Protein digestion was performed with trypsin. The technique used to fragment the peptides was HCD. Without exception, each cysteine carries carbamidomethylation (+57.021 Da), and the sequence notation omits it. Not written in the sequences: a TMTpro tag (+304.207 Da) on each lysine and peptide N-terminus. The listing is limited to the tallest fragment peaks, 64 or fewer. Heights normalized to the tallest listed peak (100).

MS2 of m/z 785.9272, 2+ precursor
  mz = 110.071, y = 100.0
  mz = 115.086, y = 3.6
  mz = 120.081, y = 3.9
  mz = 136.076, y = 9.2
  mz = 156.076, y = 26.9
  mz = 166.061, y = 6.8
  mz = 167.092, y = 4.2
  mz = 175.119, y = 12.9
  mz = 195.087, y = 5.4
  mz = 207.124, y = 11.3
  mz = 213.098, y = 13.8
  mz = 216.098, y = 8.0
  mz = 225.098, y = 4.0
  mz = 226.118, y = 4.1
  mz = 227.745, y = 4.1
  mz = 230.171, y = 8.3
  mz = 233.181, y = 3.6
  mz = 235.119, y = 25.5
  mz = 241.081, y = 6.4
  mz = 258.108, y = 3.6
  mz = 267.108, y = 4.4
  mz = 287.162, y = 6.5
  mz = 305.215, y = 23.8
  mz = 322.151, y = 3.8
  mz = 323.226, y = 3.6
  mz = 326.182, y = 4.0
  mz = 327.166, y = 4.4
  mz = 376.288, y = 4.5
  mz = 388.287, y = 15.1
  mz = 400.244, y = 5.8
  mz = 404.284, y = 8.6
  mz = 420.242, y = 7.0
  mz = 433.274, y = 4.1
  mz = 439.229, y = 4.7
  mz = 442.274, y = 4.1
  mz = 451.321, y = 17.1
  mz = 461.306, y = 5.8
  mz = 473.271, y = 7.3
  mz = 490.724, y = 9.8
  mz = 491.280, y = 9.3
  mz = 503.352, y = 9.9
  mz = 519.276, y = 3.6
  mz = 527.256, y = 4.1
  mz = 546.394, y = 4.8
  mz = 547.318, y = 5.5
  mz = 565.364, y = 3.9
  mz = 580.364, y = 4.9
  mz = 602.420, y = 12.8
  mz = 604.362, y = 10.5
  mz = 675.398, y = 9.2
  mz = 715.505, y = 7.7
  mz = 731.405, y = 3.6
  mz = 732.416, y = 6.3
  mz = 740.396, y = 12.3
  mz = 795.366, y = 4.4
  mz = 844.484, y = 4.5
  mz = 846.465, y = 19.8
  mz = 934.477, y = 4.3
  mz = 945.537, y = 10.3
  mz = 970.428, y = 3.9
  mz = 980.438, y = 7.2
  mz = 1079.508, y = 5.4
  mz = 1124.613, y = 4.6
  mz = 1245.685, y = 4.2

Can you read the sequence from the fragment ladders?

Since the precursor at m/z 785.9272 has charge 2+, its neutral mass is 1569.840 Da.

y ladder (C-terminus first), start = water + proton (19.018):
y1 156.076: +137.058 = H
y2 213.098: +57.022 = G
y3 326.182: +113.084 = L/I
y5 527.256: +201.074 = a gap consistent with N + S
Final y -> MH+: 1043.59 = residues not identified by this step

b ladder (N-terminus first), start = proton (1.007):
b1 420.242: +419.235 = D with the terminal +304.21
b2 491.280: +71.038 = A
b3 604.362: +113.082 = L/I
b4 675.398: +71.036 = A
b5 732.416: +57.018 = G
b6 846.465: +114.049 = N
b7 945.537: +99.072 = V
b ion 1245.685: +300.148 = residues not identified by this step
Remainder from the last b ion to MH+ minus water: 307.15 = residues not identified by this step

b 945.537 plus y 527.256 differs from the neutral mass plus two protons by 99.06 = V

Reading, N- to C-terminus: DALAGNVV[201.074]LGH (unresolved stretches are given as masses). L is written for L/I.

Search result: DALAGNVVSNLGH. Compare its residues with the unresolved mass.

The gap of 201.074 is SN, calculated 201.075.
Its calculated mass is 1569.844 Da, and the precursor gives 1569.840.

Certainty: 99%
Interpreted peaks: imm. H 110.07; y1 156.08; y2-H2O 195.09; y2 213.10; whole tag 305.22; y3 326.18; b1 420.24; b2-H2O 473.27; b2 491.28; y5 527.26; b3 604.36; b4 675.40; b5 732.42; b6 846.47; b7 945.54; b10 1245.69